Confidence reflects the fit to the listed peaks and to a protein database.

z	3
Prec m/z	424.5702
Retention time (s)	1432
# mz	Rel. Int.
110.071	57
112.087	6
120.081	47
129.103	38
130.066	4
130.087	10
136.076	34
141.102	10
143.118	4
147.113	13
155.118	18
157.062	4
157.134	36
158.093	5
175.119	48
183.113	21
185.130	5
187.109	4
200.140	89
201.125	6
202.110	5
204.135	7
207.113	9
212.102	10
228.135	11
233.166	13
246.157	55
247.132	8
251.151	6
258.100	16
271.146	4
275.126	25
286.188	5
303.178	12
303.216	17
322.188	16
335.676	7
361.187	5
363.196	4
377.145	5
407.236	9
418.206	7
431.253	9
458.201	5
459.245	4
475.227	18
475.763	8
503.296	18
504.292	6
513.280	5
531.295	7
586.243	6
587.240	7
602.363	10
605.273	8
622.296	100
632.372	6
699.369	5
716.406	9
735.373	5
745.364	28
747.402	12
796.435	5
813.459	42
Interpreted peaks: 175.119 = y1, 303.216 = y2, 503.296 = y4, 602.363 = y5, 716.406 = y6, 813.459 = y7, 407.236 = y7^2+, 475.763 = y8^2+, 363.196 = y9^3+, 185.130 = b2, 322.188 = b3, 459.245 = b4, 335.676 = b6^2+, 158.093 = y1-17, 286.188 = y2-17, 796.435 = y7-17, 157.134 = a2, 431.253 = a4, 110.071 = immonium H, 112.087 = immonium R-17
Leading candidate: AIHHPNVAEKR
Conf.: 99%
Modifications: none
Elemental formula: C55H90N20O15
Share of listed intensity explained: 31%
Backbone bonds with an ion: 8 of 10
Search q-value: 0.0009
Precursor neutral mass: 1270.689 Da
Specificity: one end was not made by the enzyme
Order not fixed by the main ion series: A1-I2, A8-E9

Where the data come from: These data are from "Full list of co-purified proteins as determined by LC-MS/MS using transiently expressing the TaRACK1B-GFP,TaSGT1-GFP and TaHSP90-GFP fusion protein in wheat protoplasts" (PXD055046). The sample originates from Triticum aestivum. GFP-tagged wheat proteins TaRACK1B, TaSGT1 and TaHSP90 were transiently expressed in wheat protoplasts and immunoprecipitated to identify their co-purifying interacting proteins by LC-MS/MS. Each run holds the pull-down of one bait protein. Sample details: material: protoplasts; genotype: transient expression of TaSGT1-GFP; treatment: bait TaSGT1-GFP; time: 16 h after transfection; extract: immunoprecipitation eluate. Digestion enzyme: trypsin. Peptide fragmentation: HCD.